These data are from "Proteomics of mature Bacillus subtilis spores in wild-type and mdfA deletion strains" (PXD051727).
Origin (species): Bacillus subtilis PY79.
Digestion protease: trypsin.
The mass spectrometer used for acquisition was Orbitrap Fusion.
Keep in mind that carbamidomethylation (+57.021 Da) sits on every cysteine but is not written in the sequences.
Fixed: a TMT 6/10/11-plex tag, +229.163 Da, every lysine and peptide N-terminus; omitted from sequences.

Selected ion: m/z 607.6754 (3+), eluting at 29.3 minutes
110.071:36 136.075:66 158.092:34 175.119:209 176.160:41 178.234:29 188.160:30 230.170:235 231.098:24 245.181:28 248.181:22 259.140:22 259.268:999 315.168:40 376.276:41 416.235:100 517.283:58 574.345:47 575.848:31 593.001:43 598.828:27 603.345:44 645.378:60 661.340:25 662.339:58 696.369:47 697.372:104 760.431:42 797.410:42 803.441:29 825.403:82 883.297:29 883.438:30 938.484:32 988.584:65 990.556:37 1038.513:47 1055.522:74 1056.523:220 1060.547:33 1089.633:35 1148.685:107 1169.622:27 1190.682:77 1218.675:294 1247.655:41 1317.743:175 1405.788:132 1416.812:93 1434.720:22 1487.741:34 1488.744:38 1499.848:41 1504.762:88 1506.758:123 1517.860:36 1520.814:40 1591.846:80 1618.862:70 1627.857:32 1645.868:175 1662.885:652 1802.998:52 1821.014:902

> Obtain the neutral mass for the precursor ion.
1820.004 Da [(m/z − 1.00728) × 3].

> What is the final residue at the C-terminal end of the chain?
Arginine (R)

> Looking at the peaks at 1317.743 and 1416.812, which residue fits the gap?
For a gap of 99.069, the match is valine (V), with residue mass 99.068.

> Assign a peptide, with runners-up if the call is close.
{"ADNTKTEVVTER": "almost certain"}

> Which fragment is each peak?
175.119 [y1] | 603.345 [y5] | 1405.788 [y10] | 1520.814 [y11] | 416.235 [b2] | 988.584 [b5] | 1089.633 [b6] | 1218.675 [b7] | 1317.743 [b8] | 1416.812 [b9] | 1517.860 [b10] | 158.092 [y1-NH3] | 1499.848 [b10-H2O] | 1190.682 [a7] | 1821.014 [parent] | 230.170 [intact tag]

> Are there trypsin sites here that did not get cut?
1, after K5.